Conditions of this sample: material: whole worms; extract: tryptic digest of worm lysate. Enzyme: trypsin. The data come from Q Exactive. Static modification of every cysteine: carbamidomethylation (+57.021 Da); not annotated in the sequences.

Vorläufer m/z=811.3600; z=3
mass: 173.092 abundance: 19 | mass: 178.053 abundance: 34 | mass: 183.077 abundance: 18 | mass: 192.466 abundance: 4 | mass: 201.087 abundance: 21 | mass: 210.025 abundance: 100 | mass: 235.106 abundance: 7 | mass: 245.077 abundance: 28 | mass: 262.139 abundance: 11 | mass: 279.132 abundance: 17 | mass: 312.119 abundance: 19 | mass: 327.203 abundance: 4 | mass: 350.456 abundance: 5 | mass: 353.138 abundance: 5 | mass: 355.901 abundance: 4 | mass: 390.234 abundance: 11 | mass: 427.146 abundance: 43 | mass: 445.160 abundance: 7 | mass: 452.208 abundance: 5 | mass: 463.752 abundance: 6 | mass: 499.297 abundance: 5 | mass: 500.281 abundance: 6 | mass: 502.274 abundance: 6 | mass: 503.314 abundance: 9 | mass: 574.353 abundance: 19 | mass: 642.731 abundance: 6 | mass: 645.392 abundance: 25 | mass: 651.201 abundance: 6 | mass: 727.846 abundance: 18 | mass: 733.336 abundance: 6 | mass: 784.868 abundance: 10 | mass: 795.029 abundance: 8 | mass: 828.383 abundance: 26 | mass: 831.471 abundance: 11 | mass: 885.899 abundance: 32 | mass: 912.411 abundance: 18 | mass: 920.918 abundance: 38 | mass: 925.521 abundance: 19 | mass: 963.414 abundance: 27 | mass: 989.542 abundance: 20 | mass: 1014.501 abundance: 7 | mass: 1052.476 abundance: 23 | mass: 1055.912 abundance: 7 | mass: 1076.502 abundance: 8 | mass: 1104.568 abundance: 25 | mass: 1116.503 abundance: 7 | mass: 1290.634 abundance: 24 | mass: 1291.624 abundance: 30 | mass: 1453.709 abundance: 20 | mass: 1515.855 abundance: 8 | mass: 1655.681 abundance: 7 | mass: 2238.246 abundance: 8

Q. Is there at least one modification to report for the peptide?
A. Modifications to report: none.

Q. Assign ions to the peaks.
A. 262.139 [y_2 +DK], 390.234 [y_3 +K], 503.314 [y_4 +L], 574.353 [y_5 +A], 645.392 [y_6 +A], 831.471 [y_7 +W], 989.542 [y_9 +SA], 1104.568 [y_10 +D], 1290.634 [y_12 +GE], 1453.709 [y_13 +Y], 784.868 [y_14²⁺ +D], 828.383 [y_15²⁺ +S], 920.918 [y_17²⁺ +AN], 1116.503 [y_20²⁺ +EDF], 201.087 [b_2 +EA], 445.160 [b_4 +ED], 912.411 [y_17-NH3²⁺], 183.077 [b_2-H2O], 312.119 [b_3-H2O], 427.146 [b_4-H2O], 173.092 [a_2], 245.077 [int ED]

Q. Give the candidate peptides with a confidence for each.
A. EAEDFANSDYGEDSAWAALKDK
Estimated probability: 99%
Other candidates: nothing close

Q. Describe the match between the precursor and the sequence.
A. With a calculated m/z of 811.3557, the error comes to +5.3 ppm.

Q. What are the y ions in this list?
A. y2, y3, y4, y5, y6, y7, y9, y10, y12, y13, y14, y15, y17 and y20.

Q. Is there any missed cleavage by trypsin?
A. 1 altogether: after K20.

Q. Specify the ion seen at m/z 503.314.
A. The peak at m/z 503.314 comes from y_4, that is, the last 4 residues (LKDK), charge 1+.